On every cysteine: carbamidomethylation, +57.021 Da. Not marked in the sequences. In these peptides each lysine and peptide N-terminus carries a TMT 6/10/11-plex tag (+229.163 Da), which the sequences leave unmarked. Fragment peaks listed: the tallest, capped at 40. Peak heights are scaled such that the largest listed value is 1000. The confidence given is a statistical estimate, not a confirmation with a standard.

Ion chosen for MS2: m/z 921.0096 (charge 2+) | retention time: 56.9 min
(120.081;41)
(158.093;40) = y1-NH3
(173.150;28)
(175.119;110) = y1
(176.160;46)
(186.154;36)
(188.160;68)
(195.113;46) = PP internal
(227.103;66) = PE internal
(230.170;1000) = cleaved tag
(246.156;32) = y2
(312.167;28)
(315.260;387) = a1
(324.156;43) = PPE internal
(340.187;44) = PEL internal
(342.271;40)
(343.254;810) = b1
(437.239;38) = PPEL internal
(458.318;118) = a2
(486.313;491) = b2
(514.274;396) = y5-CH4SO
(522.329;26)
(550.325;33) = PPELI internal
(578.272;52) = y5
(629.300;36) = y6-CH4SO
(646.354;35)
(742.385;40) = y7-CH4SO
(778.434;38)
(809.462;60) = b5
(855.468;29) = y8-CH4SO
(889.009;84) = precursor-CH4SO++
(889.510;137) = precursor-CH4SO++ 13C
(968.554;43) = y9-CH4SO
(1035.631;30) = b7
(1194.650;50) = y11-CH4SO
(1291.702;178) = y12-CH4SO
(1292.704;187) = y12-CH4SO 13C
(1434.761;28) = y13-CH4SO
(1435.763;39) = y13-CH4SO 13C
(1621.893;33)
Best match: LE(me)PPELILDANM(ox)AR
Assignment confidence: probable
Modified residues: methylation on E2 and oxidation on M12
Formula: C78[13C]4H138N19[15N]O25S
Theoretical neutral mass: 1839.9967 Da
Bonds covered: 7 of 13
Protein's organism: Mus musculus
Order not fixed by the main ion series: P3-E5, L8-D9, A10-M12

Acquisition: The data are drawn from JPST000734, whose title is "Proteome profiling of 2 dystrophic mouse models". Sample origin: Mus musculus. Sample conditions: strain: C57BL/6 background; material: tibialis anterior muscle; health: mixed: healthy and Duchenne muscular dystrophy models; time: 16 weeks of age; multiplexed genotypes: wild type, mdx, mdx52 (3 mice each); fraction: IEF fraction 35. Digestion: trypsin. Setup: Q Exactive, HCD.